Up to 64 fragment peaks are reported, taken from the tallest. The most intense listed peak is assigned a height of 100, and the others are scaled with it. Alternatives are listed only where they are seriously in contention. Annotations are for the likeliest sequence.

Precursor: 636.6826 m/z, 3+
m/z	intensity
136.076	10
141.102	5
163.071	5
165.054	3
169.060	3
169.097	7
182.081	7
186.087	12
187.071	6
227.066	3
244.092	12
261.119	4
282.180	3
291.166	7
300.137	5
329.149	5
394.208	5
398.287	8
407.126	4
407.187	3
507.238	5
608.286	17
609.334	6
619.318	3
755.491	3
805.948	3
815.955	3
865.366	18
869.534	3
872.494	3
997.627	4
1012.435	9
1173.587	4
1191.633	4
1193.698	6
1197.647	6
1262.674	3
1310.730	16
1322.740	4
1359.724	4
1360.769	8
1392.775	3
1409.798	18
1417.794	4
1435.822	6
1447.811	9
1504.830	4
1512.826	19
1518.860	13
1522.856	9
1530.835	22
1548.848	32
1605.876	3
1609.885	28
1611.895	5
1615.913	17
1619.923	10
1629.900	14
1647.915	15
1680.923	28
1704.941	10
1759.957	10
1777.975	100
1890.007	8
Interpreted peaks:
- 186.087: y2-H2O
- 187.071: y2-NH3
- 244.092: y3-NH3
- 261.119: y3
- 398.287: b3
- 755.491: b6
- 815.955: b14-NH3++
- 869.534: b7
- 997.627: b8
- 1360.769: b11
- 1447.811: b12
- 1530.835: b13-H2O
- 1548.848: b13
- 1619.923: a14
- 1629.900: b14-H2O
- 1647.915: b14
- 1704.941: b15
Likeliest peptide: RLKPLFNKSFESTVGQG
Confidence in the match: 0.99
Elemental formula: C86H138N24O25; Theoretical neutral mass: 1907.0265 Da; Precursor mass error: -0.3 ppm; Explained intensity: 27%; Backbone bonds with an ion: 9 of 16; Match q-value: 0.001; Precursor neutral mass: 1907.026 Da; Residues the ladder does not order: R1-K3, P4-F6, S9-E11, Q16-G17

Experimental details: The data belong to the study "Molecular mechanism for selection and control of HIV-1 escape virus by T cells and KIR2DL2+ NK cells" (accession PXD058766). The study's record names Homo sapiens and Human immunodeficiency virus 1. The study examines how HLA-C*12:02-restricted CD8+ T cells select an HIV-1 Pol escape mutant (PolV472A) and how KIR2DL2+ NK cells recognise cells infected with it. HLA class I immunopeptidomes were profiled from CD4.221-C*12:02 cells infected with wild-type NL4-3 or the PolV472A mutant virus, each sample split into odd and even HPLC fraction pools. The sample: strain: CD4.221-C*12:02; material: B lymphoblastoid cells; treatment: HIV-1 NL4-3 infection; genotype: virus wild type; time: 3 days post infection; extract: HLA class I peptides (W6/32 immunoprecipitation); fraction: odd fraction pool. Take into account that no protease digestion was applied to these peptides. Mass spectrometer: Q Exactive HF.